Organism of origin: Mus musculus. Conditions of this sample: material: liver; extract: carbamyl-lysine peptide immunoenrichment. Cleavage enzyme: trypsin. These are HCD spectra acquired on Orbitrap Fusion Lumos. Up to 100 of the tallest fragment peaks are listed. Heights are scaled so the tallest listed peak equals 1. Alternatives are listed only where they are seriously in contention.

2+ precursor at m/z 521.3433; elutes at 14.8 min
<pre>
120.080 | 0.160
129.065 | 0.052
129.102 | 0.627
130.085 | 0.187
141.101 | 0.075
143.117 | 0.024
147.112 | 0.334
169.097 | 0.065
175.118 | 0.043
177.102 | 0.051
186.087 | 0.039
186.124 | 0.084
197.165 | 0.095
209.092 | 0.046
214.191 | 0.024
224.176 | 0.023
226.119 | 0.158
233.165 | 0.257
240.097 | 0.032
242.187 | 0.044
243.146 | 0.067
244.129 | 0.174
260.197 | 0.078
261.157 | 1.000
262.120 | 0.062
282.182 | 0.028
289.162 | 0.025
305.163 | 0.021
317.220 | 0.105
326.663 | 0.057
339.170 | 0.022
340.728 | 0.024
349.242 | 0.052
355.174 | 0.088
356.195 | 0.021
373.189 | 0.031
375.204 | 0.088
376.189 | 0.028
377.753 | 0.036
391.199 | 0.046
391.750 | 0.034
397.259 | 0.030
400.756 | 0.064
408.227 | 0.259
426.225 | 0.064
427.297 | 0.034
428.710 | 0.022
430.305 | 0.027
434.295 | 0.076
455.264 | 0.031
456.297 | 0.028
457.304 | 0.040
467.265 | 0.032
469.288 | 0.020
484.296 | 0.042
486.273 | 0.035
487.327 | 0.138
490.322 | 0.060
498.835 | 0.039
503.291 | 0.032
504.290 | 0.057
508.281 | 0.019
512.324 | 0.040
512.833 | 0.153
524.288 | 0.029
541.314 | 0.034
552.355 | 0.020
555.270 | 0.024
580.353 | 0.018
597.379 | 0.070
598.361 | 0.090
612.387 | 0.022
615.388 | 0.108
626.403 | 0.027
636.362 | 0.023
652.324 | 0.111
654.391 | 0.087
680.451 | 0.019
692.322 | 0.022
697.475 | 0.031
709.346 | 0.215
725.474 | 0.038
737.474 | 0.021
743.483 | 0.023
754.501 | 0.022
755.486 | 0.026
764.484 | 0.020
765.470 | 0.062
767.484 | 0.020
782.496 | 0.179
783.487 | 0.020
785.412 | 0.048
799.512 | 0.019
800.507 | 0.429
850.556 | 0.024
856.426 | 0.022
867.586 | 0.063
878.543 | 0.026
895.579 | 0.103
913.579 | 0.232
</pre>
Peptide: KIK[+57.0215]QGLGLK
Chance of being right: 0.90
Matched intensity: 41%; Protein: Argininosuccinate synthase (Ass1, P16460); Residues: 308-316; Protein's organism: Mus musculus; Precursor neutral mass: 1040.672 Da; Residues the ladder does not order: none
Fragment ions:
  129.102 y1-H2O
  130.085 y1-NH3
  147.112 y1
  214.191 a2
  224.176 b2-H2O
  242.187 b2
  260.197 y2
  317.220 y3
  356.195 internal-QGLG
  391.750 b7++
  400.756 y7++
  427.297 b3
  430.305 y4
  457.304 y8++
  487.327 y5
  512.833 parent-NH3++
  598.361 y6-NH3
  612.387 b5
  615.388 y6
  697.475 a6
  725.474 b6
  754.501 a7
  764.484 b7-H2O
  765.470 b7-NH3
  782.496 b7
  783.487 y7-NH3
  800.507 y7
  867.586 a8
  878.543 b8-NH3
  895.579 b8
  913.579 y8